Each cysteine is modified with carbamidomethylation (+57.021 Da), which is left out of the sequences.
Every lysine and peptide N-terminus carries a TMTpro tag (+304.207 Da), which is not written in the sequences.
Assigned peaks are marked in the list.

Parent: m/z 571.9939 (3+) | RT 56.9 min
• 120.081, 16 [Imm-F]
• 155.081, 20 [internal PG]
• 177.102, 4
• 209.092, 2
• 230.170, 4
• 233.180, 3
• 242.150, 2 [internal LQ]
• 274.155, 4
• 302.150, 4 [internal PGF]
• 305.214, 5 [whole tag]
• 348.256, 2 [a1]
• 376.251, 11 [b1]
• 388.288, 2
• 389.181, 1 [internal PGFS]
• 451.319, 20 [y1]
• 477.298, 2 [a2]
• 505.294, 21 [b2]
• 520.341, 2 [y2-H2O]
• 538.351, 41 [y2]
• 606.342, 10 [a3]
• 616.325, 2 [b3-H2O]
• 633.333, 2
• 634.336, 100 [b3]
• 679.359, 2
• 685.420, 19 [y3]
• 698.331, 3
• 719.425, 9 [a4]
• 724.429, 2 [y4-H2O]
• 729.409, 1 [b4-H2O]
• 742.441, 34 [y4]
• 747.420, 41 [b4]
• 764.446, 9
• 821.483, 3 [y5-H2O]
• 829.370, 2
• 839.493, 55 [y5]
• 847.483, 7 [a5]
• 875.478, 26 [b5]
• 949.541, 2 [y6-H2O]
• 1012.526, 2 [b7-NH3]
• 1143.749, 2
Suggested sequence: AEELQPGFSK, 0.99
Modified residues: only the fixed ones
Formula: C65[13C]14H126N14[15N]4O23
Monoisotopic mass: 1712.9594 Da
Precursor mass error: +0.3 ppm
Intensity explained: 93%
Bonds covered: 9 of 9
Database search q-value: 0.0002
Observed mass: 1712.960 Da

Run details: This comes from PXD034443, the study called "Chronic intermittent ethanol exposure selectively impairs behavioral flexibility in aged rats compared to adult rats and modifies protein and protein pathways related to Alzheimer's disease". The material is from Rattus norvegicus. Sample conditions: material: hippocampus; time: aged (70 weeks old at start); tmt mix: ethanol gavage and water gavage rats; fraction: 23. Proteins were digested with trypsin. The experiment used Q Exactive HF as its mass spectrometer.